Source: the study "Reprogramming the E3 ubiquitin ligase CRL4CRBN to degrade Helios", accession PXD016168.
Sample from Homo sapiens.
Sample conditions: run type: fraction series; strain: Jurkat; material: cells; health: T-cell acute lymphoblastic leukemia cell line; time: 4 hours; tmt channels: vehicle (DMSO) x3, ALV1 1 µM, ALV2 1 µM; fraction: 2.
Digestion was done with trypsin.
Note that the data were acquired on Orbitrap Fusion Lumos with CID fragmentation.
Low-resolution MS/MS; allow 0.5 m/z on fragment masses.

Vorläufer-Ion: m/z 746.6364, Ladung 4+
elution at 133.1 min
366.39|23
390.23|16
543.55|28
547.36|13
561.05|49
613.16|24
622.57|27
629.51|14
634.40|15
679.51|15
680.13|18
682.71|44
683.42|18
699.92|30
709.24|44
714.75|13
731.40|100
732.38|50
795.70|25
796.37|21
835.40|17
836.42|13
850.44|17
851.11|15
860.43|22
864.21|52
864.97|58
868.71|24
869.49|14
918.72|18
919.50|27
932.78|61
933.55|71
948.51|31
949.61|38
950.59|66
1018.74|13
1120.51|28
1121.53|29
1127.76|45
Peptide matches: {"[TMT6plex]-EMITMLHYDLLHHPYEPSGNK[TMT6plex]": "confident"}
Elemental formula: C129[13C]8H209N31[15N]2O37S2; Precursor error: +0.9 ppm; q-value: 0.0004; Organism: Homo sapiens; Neutral mass: 2982.516 Da; Residues the ladder does not order: E1-M5, P14-Y15, G19-K21
Fragment matches: {"y5++": 366.39, "b7++": 543.55, "y3+": 547.36, "y8++": 561.05, "y9++": 629.51, "y4+": 634.40, "y15+++": 679.51, "b9++": 682.71, "y5+": 731.40, "y5+ 13C": 732.38, "b11++": 795.70, "b5+": 835.40, "y6+": 860.43, "b12++": 864.21, "y13++": 868.71, "b13++": 932.78, "b6+": 948.51, "y15++": 1018.74, "y8+": 1120.51}